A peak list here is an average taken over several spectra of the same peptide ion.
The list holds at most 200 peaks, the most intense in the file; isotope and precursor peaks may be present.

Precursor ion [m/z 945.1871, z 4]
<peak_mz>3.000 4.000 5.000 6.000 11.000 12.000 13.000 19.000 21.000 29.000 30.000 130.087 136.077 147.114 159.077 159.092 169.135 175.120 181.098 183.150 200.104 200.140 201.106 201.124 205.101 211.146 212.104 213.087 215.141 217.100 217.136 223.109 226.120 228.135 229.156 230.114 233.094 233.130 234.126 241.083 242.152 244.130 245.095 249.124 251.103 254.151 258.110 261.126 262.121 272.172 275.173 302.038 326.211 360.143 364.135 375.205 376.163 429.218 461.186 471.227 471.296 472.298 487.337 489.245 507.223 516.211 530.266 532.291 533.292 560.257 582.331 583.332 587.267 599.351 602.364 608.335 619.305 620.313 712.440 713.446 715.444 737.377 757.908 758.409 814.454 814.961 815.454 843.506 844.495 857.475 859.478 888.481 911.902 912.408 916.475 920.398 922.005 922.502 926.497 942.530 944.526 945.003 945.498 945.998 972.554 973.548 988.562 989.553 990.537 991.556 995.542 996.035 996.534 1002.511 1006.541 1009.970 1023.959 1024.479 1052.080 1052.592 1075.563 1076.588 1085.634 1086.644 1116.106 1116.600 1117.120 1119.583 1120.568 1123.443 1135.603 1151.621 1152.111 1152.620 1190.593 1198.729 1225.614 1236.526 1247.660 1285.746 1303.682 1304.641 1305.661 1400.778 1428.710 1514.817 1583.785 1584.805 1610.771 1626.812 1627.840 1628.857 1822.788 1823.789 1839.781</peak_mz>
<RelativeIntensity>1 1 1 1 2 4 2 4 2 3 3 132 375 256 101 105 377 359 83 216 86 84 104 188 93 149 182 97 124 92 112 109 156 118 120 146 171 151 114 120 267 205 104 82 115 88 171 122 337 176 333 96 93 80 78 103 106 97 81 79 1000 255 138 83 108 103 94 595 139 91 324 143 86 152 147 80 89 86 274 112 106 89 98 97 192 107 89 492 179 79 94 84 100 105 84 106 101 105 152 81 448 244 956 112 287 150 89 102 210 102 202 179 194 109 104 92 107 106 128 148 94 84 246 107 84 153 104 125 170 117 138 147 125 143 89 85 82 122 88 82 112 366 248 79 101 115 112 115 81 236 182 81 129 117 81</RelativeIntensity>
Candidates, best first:
1) YSMPVPMM[Oxidation]N[Deamidated]IIN[Deamidated]GGEHADNNVDIQEFMIQPVGAK: 20%
2) YSMPVPMM[Oxidation]NIIN[Deamidated]GGEHADNN[Deamidated]VDIQEFMIQPVGAK: 20%
3) YSMPVPM[Oxidation]MN[Deamidated]IIN[Deamidated]GGEHADNNVDIQEFMIQPVGAK: 20%
4) YSMPVPMM[Oxidation]NIIN[Deamidated]GGEHADN[Deamidated]NVDIQEFMIQPVGAK: 15%
5) something else: 25%
Fragment assignments (first sequence): 130.087 [y(1)-NH3]; 136.077 [imm Y]; 147.114 [y(1)]; 200.140 [y(2)-H2O]; 201.124 [y(2)-NH3]; 223.109 [a(2)]; 228.135 [int(VGA)]; 233.094 [b(2)-H2O]; 251.103 [b(2)]; 254.151 [int(PVG)]; 275.173 [y(3)]; 364.135 [b(3)-H2O]; 376.163 [int(M[Oxidation]N[Deamidated]I)]; 461.186 [b(4)-H2O]; 471.296 [y(5)]; 472.298 [y(5) iso1]; 489.245 [int(M[Oxidation]N[Deamidated]II)]; 560.257 [b(5)-H2O]; 582.331 [y(6)-NH3]; 583.332 [y(6)-NH3 iso1]; 599.351 [y(6)]; 712.440 [y(7)]; 713.446 [y(7) iso1]; 990.537 [y(9)]; 991.556 [y(9) iso1]; 1119.583 [y(10)]; 1120.568 [y(10) iso1]; 1247.660 [y(11)]

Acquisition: This one is from Escherichia coli. The fragmentation method was HCD.